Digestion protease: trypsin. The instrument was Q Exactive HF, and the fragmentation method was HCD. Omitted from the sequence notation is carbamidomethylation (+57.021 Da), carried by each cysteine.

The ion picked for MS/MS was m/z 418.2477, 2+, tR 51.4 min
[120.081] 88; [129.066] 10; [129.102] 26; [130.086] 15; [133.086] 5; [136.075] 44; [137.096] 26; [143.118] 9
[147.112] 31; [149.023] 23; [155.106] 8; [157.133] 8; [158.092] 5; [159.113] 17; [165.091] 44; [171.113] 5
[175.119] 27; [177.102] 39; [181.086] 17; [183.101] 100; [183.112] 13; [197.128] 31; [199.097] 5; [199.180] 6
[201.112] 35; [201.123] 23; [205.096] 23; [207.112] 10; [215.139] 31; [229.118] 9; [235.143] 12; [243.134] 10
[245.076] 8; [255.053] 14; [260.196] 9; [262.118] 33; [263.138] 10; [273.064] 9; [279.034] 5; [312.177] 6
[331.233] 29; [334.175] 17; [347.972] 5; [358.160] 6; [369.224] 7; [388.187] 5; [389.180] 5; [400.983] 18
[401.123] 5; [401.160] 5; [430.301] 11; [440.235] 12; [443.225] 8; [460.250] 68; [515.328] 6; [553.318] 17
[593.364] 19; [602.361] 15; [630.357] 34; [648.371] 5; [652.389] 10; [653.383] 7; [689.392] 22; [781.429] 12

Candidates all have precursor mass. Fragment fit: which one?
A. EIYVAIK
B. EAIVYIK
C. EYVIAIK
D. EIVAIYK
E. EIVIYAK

A: EIYVAIK. Ion types: b and y; matched: 7 for A, 3 for B, 4 for C, 4 for D and 4 for E.

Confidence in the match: 98%
Peak annotations:
129.102,y1-H2O
130.086,y1-NH3
136.075,imm(Y)
147.112,y1
215.139,a2
243.134,b2
260.196,y2
331.233,y3
388.187,b3-H2O
430.301,y4
593.364,y5
689.392,b6